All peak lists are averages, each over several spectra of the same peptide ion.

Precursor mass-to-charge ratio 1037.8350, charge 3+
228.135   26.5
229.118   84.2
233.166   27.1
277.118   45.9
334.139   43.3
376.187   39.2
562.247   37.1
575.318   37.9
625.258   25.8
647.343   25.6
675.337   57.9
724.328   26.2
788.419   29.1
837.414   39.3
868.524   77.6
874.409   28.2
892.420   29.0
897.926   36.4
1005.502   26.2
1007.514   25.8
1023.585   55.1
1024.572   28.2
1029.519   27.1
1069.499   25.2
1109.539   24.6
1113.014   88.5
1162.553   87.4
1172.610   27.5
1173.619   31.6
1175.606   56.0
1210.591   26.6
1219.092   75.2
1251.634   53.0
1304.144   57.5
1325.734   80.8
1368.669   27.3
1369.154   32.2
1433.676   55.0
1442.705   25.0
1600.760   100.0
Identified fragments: {"575.318": "y5+", "892.420": "y7+ +WD[Oxidation]", "1600.760": "y15+", "897.926": "y17++ +GH", "1069.499": "y20++ +DLD", "1113.014": "y21++ +S", "1162.553": "y22++ +V", "1219.092": "y23++ +L", "1304.144": "y25++ +GL", "1368.669": "y26++ +E", "229.118": "b2+ +DL", "376.187": "b3+ +F", "562.247": "b5+ +EG", "675.337": "b6+ +L", "788.419": "b7+ +L", "874.409": "y7-H2O+", "1210.591": "y23-NH3++", "1433.676": "y27-NH3++", "647.343": "a6+", "228.135": "internal-GVA", "277.118": "internal-FE", "334.139": "internal-FEG", "1369.154": "y26++ 13C"}
Best match: DLFEGLLVSDLDGHPAPGVAESWD[Oxidation]NKDAK - 0.90
Modifications: oxidation on D24
Theoretical neutral mass: 3110.4833 Da
Matched intensity: 63%
Source protein: Periplasmic oligopeptide-binding protein OppA (oppA, P23843)
Residues: 68-96
Taxon: Escherichia coli

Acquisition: The sample was obtained from Escherichia coli. The data were collected using HCD fragmentation.